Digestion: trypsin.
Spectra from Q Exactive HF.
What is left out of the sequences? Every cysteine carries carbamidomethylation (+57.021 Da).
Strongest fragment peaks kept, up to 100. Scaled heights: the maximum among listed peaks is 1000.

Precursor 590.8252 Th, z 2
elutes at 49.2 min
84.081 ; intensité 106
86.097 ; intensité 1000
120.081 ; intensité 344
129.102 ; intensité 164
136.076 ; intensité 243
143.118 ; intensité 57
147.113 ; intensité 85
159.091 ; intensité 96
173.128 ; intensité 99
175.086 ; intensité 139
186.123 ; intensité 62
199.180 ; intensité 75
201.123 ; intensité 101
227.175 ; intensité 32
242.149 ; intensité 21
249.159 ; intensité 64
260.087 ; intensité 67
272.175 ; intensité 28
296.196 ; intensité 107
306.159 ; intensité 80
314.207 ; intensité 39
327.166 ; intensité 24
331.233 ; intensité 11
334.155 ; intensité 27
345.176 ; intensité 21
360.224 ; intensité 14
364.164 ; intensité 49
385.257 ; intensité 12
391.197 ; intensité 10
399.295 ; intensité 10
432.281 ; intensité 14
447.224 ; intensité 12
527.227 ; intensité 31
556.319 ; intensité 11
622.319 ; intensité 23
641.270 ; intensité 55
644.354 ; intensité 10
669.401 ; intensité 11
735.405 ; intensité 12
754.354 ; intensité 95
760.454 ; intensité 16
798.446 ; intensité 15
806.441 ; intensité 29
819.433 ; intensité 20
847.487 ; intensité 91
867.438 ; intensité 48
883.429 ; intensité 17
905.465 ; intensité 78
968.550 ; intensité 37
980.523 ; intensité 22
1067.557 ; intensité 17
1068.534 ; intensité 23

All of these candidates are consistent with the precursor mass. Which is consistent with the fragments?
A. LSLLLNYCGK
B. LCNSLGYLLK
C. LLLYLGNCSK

Selected: A, LSLLLNYCGK. Matches among the b and y ions: 10 for A, 2 for B and 3 for C.

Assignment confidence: 99%
Peak assignments: imm(L/I) (86.097), imm(Y) (136.076), y1-18 (129.102), b3-18 (296.196), imm(K-17) (84.081), b2 (201.123), a2 (173.128), y6 (754.354), y1 (147.113), internal-LL-28 (199.180), y2-18 (186.123), y5 (641.270), y3 (364.164), y7 (867.438), b3 (314.207), internal-LL (227.175), y4 (527.227), y8 (980.523), y9 (1067.557), internal-LNY (391.197)